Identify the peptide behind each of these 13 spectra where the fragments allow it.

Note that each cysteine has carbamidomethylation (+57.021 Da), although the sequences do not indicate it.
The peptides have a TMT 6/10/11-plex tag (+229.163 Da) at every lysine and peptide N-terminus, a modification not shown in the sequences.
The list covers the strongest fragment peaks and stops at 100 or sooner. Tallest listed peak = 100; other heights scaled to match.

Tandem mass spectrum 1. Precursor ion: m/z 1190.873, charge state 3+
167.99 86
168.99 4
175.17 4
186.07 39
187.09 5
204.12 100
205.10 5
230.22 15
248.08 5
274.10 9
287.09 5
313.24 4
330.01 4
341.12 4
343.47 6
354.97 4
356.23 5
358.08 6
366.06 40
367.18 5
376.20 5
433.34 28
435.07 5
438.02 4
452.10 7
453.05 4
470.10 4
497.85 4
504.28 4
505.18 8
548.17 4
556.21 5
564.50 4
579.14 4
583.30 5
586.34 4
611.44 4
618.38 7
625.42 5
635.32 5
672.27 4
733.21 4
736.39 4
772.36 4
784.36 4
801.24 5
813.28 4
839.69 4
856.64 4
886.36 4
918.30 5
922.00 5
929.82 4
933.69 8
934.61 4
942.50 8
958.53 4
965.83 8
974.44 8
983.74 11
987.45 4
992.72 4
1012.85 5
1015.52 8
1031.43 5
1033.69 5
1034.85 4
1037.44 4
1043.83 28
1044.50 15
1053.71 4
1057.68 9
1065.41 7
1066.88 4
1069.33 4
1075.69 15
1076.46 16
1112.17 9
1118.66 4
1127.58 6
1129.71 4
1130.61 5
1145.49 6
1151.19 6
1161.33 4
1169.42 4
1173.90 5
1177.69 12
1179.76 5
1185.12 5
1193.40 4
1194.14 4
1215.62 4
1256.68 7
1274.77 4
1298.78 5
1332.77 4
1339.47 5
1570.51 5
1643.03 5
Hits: unassigned

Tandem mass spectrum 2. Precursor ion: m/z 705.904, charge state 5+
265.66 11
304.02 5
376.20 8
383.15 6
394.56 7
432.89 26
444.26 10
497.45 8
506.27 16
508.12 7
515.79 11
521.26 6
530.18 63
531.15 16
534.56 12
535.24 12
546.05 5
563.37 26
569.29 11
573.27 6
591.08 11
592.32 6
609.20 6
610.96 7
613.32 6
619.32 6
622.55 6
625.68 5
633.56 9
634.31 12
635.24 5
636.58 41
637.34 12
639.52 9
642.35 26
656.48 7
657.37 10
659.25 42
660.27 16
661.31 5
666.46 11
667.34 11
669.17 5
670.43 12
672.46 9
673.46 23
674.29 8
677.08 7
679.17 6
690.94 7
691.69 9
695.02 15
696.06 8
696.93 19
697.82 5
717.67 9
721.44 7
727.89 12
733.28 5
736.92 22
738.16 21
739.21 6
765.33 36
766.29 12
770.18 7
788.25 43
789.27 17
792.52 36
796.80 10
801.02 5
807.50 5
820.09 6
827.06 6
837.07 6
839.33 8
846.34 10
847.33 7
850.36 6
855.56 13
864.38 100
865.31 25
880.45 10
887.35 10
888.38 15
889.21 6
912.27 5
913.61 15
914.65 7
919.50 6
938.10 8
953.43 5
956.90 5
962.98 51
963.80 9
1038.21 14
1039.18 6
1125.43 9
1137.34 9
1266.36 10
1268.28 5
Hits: {"YQDEVFGGFVTEPQEES(ph)EEEVEEPEER": "98%"}
Explained peaks:
265.66 → y4²⁺
304.02 → y2
444.26 → y7²⁺
521.26 → b2
530.18 → y4
531.15 → y4 13C
573.27 → y9²⁺
619.32 → b3-NH3
659.25 → y5
660.27 → y5 13C
672.46 → y11-H3PO4²⁺
736.92 → y12-H3PO4²⁺ or b11²⁺
765.33 → b4
766.29 → b4 13C
788.25 → y6
789.27 → y6 13C
846.34 → b5-H2O
864.38 → b5
865.31 → b5 13C
887.35 → y7
962.98 → y15²⁺
1125.43 → b8

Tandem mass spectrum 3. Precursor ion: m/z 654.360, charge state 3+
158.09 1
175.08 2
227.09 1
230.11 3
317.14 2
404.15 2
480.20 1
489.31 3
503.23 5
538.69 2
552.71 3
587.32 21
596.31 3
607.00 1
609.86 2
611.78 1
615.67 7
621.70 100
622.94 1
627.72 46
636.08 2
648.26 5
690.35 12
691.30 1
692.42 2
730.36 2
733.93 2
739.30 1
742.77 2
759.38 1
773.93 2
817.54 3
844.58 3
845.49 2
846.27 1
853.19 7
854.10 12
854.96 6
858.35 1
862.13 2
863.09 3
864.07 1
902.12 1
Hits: {"SSPFKVS(ph)PLTFGR": "99%"}
Explained peaks:
503.23 → b5²⁺
552.71 → b6²⁺
587.32 → b7-H3PO4²⁺
621.70 → precursor-H3PO4³⁺
627.72 → b7-H2O²⁺ or b7-NH3²⁺
690.35 → y6
691.30 → y6 13C

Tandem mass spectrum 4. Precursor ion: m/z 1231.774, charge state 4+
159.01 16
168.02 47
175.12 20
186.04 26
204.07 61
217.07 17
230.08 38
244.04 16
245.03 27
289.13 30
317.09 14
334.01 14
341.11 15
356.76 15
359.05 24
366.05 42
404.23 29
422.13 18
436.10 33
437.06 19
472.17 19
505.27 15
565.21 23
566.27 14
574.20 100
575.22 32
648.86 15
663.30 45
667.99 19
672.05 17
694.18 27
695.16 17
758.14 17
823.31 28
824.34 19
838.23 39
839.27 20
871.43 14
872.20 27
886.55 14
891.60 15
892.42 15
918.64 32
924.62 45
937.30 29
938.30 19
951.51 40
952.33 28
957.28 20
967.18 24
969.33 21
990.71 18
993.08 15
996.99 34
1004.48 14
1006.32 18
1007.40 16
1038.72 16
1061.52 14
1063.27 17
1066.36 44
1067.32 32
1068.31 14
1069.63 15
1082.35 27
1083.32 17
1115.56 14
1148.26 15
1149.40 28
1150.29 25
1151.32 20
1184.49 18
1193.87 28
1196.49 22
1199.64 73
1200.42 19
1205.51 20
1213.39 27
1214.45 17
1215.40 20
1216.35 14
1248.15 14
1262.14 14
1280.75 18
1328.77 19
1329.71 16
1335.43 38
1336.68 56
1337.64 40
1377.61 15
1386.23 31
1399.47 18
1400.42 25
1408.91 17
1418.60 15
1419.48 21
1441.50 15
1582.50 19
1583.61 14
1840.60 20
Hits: {"SSTS(ph)PSIINEDVIINGHSHEDDNPFAEYM(ox)WM(ox)ENEEEFNR": "90%", "SST(ph)SPSIINEDVIINGHSHEDDNPFAEYM(ox)WM(ox)ENEEEFNR": "5%"}
Too few site-determining ions to place the modification firmly.
Explained peaks for the leading candidate:
159.01 → imm(W)
175.12 → y1
289.13 → y2
317.09 → b1
404.23 → b2
436.10 → y3
505.27 → b3
565.21 → y4
574.20 → b4-H3PO4
575.22 → b4-H3PO4 13C
663.30 → b10²⁺
694.18 → y5
823.31 → y6
824.34 → y6 13C
838.23 → b6-H2O
839.27 → b6-H2O 13C
871.43 → b7-H3PO4
924.62 → b23³⁺
937.30 → y7
938.30 → y7 13C
969.33 → b7
996.99 → y23³⁺ or b26-H3PO4³⁺
1066.36 → y8
1067.32 → y8 13C
1082.35 → b8
1083.32 → b8 13C
1149.40 → b19²⁺
1196.49 → b9
1213.39 → y9
1214.45 → y9 13C
1335.43 → b33-H3PO4³⁺
1386.23 → b23²⁺
1399.47 → y10

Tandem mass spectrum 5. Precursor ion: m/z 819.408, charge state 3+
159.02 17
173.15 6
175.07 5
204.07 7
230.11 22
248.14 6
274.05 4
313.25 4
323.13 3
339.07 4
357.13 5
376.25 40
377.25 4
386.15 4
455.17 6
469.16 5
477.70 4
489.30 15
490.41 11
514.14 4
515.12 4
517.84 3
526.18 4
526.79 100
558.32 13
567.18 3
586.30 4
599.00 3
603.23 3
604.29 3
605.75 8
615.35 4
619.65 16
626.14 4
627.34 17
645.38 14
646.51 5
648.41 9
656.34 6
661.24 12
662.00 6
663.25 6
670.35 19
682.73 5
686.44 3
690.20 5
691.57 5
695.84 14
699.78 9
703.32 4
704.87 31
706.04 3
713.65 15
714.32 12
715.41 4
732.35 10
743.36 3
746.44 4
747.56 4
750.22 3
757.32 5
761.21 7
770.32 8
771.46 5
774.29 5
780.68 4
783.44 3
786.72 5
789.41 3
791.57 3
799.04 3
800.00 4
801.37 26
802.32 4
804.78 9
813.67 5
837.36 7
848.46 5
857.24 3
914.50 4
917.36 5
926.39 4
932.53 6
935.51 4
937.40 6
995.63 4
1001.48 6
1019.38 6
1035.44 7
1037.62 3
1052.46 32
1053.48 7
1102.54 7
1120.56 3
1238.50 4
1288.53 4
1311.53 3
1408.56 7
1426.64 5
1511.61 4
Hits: {"RTESAYDWTSLSSSS(ph)IK": "80%", "RTESAYDWTSLS(ph)SSSIK": "5%"}
Too few site-determining ions to place the modification firmly.
Explained peaks for the leading candidate:
159.02 → imm(W)
376.25 → y1
377.25 → y1 13C
386.15 → b1
489.30 → y2
526.79 → b7²⁺
558.32 → y3-H3PO4
619.65 → b8²⁺
645.38 → y4-H3PO4
646.51 → y4-H3PO4 13C
656.34 → y3
661.24 → b9-H2O²⁺
670.35 → b9²⁺
703.32 → b4
704.87 → b10-H2O²⁺
713.65 → b10²⁺
732.35 → y5-H3PO4
743.36 → y4
757.32 → b5-NH3
770.32 → b11²⁺
774.29 → b5
804.78 → b12-H2O²⁺
917.36 → y6
932.53 → y7-H3PO4
935.51 → b15-H3PO4²⁺
937.40 → b6
1052.46 → b7
1053.48 → b7 13C
1120.56 → y9-H3PO4
1238.50 → b8
1426.64 → b10

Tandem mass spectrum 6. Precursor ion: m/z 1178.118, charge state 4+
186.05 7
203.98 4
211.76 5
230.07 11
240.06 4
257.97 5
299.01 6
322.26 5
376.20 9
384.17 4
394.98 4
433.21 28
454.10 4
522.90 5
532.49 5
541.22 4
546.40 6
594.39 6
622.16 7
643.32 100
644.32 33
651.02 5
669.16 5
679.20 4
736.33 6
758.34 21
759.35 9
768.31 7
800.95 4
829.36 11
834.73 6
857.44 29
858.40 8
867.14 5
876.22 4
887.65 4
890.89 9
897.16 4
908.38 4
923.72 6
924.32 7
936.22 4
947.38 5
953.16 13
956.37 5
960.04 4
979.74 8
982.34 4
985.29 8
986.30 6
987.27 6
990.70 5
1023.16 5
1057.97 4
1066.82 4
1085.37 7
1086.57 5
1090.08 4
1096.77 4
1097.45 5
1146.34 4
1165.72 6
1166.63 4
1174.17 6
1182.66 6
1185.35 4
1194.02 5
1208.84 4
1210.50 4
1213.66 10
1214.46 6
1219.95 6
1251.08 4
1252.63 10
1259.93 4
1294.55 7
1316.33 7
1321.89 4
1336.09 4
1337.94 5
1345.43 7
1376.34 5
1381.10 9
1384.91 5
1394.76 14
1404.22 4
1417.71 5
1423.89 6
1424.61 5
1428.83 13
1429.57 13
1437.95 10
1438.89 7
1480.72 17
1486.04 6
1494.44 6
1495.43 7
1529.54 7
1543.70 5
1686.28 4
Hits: {"SHS(ph)VGGPLQNIDFTQRPFHGISTVSLPNSLQEVVDPLGK": "50%", "SHSVGGPLQNIDFT(ph)QRPFHGISTVSLPNSLQEVVDPLGK": "20%", "S(ph)HSVGGPLQNIDFTQRPFHGISTVSLPNSLQEVVDPLGK": "20%"}
Too few site-determining ions to place the modification firmly.
Explained peaks for the leading candidate:
376.20 → y1
433.21 → y2
454.10 → b2
546.40 → y3
643.32 → y4
644.32 → y4 13C
679.20 → b5-H3PO4
736.33 → b6-H3PO4
758.34 → y5
759.35 → y5 13C
829.36 → b20³⁺
857.44 → y6
858.40 → y6 13C
1165.72 → b19-H3PO4²⁺
1194.02 → b20-H3PO4²⁺
1213.66 → y9
1437.95 → b25-H3PO4²⁺
1494.44 → b26-H3PO4²⁺

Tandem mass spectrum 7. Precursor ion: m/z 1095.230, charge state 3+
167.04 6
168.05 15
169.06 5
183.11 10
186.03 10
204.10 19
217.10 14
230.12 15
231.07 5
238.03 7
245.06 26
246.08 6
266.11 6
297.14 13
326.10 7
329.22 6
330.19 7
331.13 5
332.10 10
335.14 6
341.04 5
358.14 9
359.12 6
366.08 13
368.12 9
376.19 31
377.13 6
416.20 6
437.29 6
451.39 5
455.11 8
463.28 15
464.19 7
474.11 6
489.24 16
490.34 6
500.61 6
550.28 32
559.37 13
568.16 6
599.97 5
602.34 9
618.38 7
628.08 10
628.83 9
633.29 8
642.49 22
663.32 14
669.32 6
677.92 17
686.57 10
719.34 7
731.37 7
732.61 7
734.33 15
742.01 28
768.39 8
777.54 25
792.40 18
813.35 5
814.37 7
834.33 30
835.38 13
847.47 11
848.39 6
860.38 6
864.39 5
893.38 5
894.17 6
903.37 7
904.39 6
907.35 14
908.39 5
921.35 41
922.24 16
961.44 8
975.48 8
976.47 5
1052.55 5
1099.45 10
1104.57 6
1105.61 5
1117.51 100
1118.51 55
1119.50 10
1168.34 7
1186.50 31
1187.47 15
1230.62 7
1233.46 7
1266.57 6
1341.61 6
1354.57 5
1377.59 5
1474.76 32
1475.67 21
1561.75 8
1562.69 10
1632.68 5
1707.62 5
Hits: {"VSTTTDSPVS(ph)PAQAASPFIPLDELSSK": "90%", "VSTTTDS(ph)PVSPAQAASPFIPLDELSSK": "5%"}
Too few site-determining ions to place the modification firmly.
Explained peaks for the leading candidate:
329.22 → b1
332.10 → y4²⁺
358.14 → y1-H2O
376.19 → y1
377.13 → y1 13C
416.20 → b2
463.28 → y2
489.24 → a3
550.28 → y3
559.37 → y8²⁺ or b9²⁺
618.38 → b4
663.32 → y4
677.92 → b12-H3PO4²⁺
719.34 → b5
742.01 → b13-H3PO4²⁺
777.54 → b14-H3PO4²⁺
792.40 → y5
834.33 → b6
835.38 → b6 13C
893.38 → a7
903.37 → b7-H2O
907.35 → y6
908.39 → y6 13C
921.35 → b7
922.24 → b7 13C
1099.45 → b9-H2O or y8-H2O
1117.51 → y8 or b9
1186.50 → b10-H3PO4
1187.47 → b10-H3PO4 13C
1230.62 → y9
1266.57 → b10-H2O
1354.57 → b12-H3PO4
1377.59 → y10
1474.76 → y11
1475.67 → y11 13C
1561.75 → y12
1562.69 → b13-H2O
1632.68 → y13

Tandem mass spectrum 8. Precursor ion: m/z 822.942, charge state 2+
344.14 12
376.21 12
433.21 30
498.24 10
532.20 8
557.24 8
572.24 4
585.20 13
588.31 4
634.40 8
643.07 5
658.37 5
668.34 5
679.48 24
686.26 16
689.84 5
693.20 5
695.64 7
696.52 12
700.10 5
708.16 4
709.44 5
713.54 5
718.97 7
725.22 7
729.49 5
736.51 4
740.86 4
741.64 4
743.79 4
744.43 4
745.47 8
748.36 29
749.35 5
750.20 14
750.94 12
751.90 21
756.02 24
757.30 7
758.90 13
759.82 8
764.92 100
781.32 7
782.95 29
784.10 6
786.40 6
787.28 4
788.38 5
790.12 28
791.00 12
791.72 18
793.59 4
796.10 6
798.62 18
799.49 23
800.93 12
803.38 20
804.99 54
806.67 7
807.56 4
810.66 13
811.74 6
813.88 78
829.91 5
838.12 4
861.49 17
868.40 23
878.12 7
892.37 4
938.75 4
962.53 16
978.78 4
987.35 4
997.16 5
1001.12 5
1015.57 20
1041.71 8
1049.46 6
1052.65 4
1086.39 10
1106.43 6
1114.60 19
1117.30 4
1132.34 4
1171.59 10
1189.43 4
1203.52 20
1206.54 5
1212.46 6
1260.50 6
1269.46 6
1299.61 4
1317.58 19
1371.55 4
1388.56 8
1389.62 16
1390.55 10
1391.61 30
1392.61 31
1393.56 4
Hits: {"GGPGSTLS(ph)FVGK": "99%"}
Explained peaks:
344.14 → b2
376.21 → y1
433.21 → y2
498.24 → b4
532.20 → y3
557.24 → a5
585.20 → b5
658.37 → a6
668.34 → b6-H2O
679.48 → y4
686.26 → b6
748.36 → y5-H3PO4
749.35 → y5-H3PO4 13C
799.49 → b7
813.88 → precursor-H2O²⁺
861.49 → y6-H3PO4
868.40 → b8-H3PO4
962.53 → y7-H3PO4
1015.57 → b9-H3PO4
1049.46 → y8-H3PO4
1114.60 → b10-H3PO4
1171.59 → b11-H3PO4
1203.52 → y10-H3PO4
1212.46 → b10
1269.46 → b11

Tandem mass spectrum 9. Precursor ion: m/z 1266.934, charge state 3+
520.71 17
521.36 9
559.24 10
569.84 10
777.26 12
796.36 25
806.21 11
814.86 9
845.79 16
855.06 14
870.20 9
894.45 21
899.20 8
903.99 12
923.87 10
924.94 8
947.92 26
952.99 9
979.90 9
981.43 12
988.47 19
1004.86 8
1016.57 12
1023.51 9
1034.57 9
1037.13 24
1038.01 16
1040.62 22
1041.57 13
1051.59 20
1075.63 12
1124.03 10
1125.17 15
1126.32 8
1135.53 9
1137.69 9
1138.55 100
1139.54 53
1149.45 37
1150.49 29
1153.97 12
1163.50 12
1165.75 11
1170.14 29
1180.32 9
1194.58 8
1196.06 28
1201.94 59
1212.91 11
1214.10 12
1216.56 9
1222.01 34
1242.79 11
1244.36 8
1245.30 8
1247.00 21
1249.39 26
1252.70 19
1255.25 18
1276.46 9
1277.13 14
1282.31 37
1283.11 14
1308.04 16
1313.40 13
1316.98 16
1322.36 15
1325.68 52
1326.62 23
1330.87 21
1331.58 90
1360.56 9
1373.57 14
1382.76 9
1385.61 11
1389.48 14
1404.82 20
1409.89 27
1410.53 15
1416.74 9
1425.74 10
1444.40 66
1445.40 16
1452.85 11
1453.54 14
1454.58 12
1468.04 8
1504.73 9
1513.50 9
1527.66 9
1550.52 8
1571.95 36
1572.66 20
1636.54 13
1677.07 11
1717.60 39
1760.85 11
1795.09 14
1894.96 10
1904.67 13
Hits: {"KAS(ph)VVDPSTESSPAPQEGSEQPASPAS(ph)PLSSR": "90%"}
Explained peaks:
559.24 → y5
569.84 → b6²⁺ or b7-H3PO4²⁺
796.36 → y8-H3PO4
814.86 → b12-H3PO4²⁺
894.45 → y8
899.20 → b14-H3PO4²⁺
947.92 → b14²⁺ or b15-H3PO4²⁺
952.99 → y18²⁺
981.43 → y9
988.47 → y19²⁺
1023.51 → b5
1037.13 → y20²⁺
1040.62 → b6-H3PO4
1041.57 → b6-H3PO4 13C
1051.59 → y11-H3PO4 or b16-H2O²⁺
1124.03 → y22²⁺
1125.17 → b17²⁺
1137.69 → b7-H3PO4
1138.55 → b6
1139.54 → b6 13C
1149.45 → y11
1150.49 → y11 13C
1252.70 → b20-H2O²⁺
1282.31 → y25²⁺ or y26-H3PO4²⁺
1325.68 → b21²⁺ or b9-H3PO4
1331.58 → y26²⁺
1409.89 → b23²⁺
1444.40 → b24-H2O²⁺
1550.52 → y15
1571.95 → b27-H3PO4²⁺
1894.96 → b14
1904.67 → y18

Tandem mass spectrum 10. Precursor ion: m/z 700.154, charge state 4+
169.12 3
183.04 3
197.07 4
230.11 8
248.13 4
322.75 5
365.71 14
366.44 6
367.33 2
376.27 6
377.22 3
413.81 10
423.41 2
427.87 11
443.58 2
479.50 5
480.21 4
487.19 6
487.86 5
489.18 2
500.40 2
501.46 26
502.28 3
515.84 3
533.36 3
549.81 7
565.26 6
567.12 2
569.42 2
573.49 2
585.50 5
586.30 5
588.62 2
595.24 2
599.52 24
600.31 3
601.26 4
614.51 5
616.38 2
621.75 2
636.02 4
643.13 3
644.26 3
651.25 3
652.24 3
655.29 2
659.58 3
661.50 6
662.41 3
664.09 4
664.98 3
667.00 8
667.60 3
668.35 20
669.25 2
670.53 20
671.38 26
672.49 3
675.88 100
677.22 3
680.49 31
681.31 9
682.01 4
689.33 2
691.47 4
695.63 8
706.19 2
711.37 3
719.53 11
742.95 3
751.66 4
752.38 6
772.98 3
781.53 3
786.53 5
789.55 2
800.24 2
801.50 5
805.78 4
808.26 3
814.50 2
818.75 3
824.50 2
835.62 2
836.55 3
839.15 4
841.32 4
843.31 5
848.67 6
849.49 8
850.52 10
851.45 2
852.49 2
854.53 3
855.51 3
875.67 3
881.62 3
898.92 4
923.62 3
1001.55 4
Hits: {"GKPIFPVYPLVGSSS(ph)PTRK": "70%", "GKPIFPVYPLVGSS(ph)SPTRK": "20%", "GKPIFPVYPLVGS(ph)SSPTRK": "5%"}
Too few site-determining ions to place the modification firmly.
Explained peaks for the leading candidate:
365.71 → y4²⁺
376.27 → y1
427.87 → b4²⁺
501.46 → b5²⁺
599.52 → b7²⁺
670.53 → y11-H3PO4²⁺
675.88 → precursor-H3PO4⁴⁺
680.49 → y16-H2O³⁺ or b8²⁺
695.63 → precursor-H2O⁴⁺
719.53 → y11²⁺
850.52 → y13²⁺
854.53 → b4

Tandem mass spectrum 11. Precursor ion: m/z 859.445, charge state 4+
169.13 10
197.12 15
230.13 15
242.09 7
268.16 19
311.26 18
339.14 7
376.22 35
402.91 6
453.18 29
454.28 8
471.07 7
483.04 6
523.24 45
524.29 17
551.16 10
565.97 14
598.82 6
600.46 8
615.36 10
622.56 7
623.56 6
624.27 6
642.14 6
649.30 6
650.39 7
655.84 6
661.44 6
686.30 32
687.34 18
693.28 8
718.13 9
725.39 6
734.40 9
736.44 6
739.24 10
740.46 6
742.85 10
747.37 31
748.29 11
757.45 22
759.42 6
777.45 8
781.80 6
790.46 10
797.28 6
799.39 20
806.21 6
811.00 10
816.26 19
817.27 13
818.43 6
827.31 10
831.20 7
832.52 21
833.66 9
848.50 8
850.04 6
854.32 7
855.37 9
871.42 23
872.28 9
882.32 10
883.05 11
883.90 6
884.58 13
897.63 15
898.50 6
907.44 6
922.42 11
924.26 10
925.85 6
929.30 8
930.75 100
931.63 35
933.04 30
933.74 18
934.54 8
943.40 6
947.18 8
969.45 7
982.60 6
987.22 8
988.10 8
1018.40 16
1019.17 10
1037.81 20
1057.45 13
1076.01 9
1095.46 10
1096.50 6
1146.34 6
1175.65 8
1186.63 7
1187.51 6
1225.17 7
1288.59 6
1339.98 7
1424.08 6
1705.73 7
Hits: {"QQFLILRLEDHAS(ph)NVKYT(ph)M(ox)HK": "40%"}
Explained peaks:
376.22 → y1
615.36 → b3-H2O
686.30 → b9²⁺ or b15-H2O³⁺
734.40 → b10-H2O²⁺
871.42 → y9²⁺
882.32 → b13-H3PO4²⁺
930.75 → b13²⁺
1037.81 → b15²⁺

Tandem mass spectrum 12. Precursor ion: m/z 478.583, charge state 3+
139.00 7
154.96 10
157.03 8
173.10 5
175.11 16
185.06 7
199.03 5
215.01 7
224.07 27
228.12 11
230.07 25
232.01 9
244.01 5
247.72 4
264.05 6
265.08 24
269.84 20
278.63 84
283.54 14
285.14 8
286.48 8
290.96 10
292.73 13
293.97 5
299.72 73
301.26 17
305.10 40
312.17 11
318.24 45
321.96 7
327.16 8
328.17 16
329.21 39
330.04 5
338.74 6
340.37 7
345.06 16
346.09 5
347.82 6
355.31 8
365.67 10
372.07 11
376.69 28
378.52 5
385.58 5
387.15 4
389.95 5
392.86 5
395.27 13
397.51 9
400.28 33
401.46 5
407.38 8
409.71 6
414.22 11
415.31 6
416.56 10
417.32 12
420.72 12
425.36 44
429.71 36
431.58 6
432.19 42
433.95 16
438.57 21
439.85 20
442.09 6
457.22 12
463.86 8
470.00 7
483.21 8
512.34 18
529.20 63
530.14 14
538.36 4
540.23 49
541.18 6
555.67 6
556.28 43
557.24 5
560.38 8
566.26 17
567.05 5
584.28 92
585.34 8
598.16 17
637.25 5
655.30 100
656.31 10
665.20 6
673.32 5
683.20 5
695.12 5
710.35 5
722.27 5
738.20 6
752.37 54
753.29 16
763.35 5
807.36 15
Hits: {"VAPSPVGGPTS(ph)R": "85%", "VAPSPVGGPT(ph)SR": "15%"}
Too few site-determining ions to place the modification firmly.
Explained peaks for the leading candidate:
157.03 → y1-H2O
175.11 → y1
278.63 → y6-H3PO4²⁺
301.26 → a1
329.21 → b1
345.06 → y3-H3PO4
400.28 → b2
401.46 → b2 13C
540.23 → y4
541.18 → y4 13C
566.26 → b4-H2O
584.28 → b4
585.34 → b4 13C

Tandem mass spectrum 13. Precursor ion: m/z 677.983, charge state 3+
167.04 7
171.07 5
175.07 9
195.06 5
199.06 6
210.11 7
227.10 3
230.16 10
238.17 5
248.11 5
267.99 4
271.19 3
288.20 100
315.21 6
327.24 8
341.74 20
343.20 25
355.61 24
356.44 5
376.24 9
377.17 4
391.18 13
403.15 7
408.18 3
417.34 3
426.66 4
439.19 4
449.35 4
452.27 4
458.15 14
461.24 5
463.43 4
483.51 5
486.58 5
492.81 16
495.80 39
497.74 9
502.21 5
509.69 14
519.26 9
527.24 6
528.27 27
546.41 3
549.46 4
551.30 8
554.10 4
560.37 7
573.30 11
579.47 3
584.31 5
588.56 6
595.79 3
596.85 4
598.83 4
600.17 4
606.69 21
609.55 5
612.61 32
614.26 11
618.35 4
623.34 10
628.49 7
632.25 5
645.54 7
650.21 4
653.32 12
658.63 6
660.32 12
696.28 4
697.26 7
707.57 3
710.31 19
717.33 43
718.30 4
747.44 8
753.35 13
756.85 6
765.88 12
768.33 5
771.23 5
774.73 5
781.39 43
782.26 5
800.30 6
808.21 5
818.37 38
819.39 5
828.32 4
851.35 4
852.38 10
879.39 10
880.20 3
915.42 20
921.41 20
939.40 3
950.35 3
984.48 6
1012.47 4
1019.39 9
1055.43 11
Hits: {"LPSGS(ph)GAAS(ph)PTGSAVDIR": "95%", "LPS(ph)GSGAAS(ph)PTGSAVDIR": "5%"}
Too few site-determining ions to place the modification firmly.
Explained peaks for the leading candidate:
175.07 → y1
288.20 → y2
315.21 → a1
343.20 → b1
376.24 → b5²⁺
403.15 → y3
458.15 → y9²⁺
492.81 → y10-H3PO4²⁺
502.21 → y4
527.24 → b3
528.27 → y11-H3PO4²⁺
573.30 → y5
584.31 → b4
612.61 → y12²⁺
653.32 → b5-H3PO4
660.32 → y6
710.31 → b6-H3PO4
717.33 → y7
718.30 → y7 13C
753.35 → y15²⁺
765.88 → b14²⁺
781.39 → b7-H3PO4
782.26 → b7-H3PO4 13C
818.37 → y8
819.39 → y8 13C
852.38 → b8-H3PO4
879.39 → b7
880.20 → b7 13C
915.42 → y9
950.35 → b8
984.48 → y10-H3PO4
1019.39 → b9-H3PO4
1055.43 → y11-H3PO4

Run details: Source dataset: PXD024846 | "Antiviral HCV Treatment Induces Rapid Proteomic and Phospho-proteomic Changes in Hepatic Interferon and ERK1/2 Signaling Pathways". The material is from Homo sapiens. The study asks how the liver proteome and phosphoproteome change when chronic hepatitis C is treated with direct-acting antivirals. Paired liver biopsies from 8 patients, taken before and immediately after treatment, were TMT-labelled and analysed for global proteins and phosphopeptides. Source instrument: Orbitrap Fusion. Fragment m/z values are accurate only to about 0.5.